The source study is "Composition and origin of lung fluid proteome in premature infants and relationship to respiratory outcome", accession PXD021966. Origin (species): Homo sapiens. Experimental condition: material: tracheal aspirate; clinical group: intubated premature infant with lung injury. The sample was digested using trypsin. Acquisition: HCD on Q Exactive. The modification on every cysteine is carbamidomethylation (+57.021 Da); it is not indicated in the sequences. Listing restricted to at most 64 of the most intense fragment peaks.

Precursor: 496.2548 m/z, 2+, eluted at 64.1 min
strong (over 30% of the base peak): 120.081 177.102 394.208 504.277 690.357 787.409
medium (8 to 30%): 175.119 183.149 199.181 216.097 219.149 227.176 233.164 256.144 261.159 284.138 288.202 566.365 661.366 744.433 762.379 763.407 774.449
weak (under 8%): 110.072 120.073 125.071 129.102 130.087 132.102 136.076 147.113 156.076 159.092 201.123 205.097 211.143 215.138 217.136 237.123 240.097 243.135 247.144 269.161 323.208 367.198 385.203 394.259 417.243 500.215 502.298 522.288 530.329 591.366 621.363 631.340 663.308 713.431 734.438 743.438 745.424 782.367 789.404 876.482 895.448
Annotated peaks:
- y1, 175.119
- y2, 288.202
- y3, 417.243
- y4, 504.277
- y5, 690.357
- y6, 787.409
- y6 2+, 394.208
- b2, 205.097
- y6-H2O 2+, 385.203
- b3-H2O, 284.138
- a2, 177.102
- internal EI-CO, 215.138
- internal EI, 243.135
- internal PWSE, 500.215
- Imm-F, 120.081
- Imm-W, 159.092
Rank 1: GFPWSEIR
Est. probability: 99%
Modified residues: none
Bonds covered: 6 of 7
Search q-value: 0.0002
Termini: one end was not made by the enzyme